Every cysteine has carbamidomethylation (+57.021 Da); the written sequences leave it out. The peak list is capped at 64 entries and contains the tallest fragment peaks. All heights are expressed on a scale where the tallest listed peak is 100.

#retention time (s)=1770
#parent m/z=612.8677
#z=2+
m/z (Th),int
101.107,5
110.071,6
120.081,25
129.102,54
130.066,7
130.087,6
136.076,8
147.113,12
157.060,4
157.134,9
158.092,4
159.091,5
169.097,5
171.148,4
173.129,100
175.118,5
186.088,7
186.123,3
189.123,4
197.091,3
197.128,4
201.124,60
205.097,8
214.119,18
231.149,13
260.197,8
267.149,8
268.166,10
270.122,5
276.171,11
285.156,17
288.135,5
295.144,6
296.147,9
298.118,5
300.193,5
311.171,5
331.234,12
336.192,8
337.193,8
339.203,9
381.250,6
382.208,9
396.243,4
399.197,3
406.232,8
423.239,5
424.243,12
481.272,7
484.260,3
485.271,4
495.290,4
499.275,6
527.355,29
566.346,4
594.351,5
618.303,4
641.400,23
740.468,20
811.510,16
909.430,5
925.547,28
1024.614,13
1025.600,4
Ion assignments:
- y(1), 147.113
- y(2), 260.197
- y(3), 331.234
- y(5), 527.355
- y(6), 641.400
- y(7), 740.468
- y(8), 811.510
- y(9), 925.547
- y(10), 1024.614
- b(2), 201.124
- b(3), 300.193
- b(5), 485.271
- y(1)-H2O, 129.102
- y(1)-NH3, 130.087
- a(2), 173.129
- internal NA-CO, 158.092
- internal NA, 186.088
- internal VN-CO, 186.123
- internal PV, 197.128
- internal VN, 214.119
- internal PVA, 268.166
- internal VNA, 285.156
- internal VNP, 311.171
- internal PVAI, 381.250
- internal AVNP, 382.208
- internal NAVN, 399.197
- Imm-K, 101.107
Candidate: SIVNAVNPVAIK (99%)
Molecular formula: C55H97N15O16; Calculated mass: 1223.7238 Da; Mass error: -2.4 ppm; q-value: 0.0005; Source protein: Elongation factor 3A (YEF3, P16521); Protein positions: 116-127; Observed mass: 1223.721 Da

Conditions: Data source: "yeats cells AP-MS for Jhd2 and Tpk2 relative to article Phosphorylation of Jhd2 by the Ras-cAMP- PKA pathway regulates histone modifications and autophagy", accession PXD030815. Species sampled: Saccharomyces cerevisiae. Conditions of this sample: material: affinity-purified protein complexes from cell lysate; medium: YPD rich medium; time: grown to OD600 1.0; extract: anti-FLAG or IgG bead affinity purification, on-bead trypsin digest. The proteins were cleaved with trypsin. Run on Q Exactive HF, fragmented with HCD.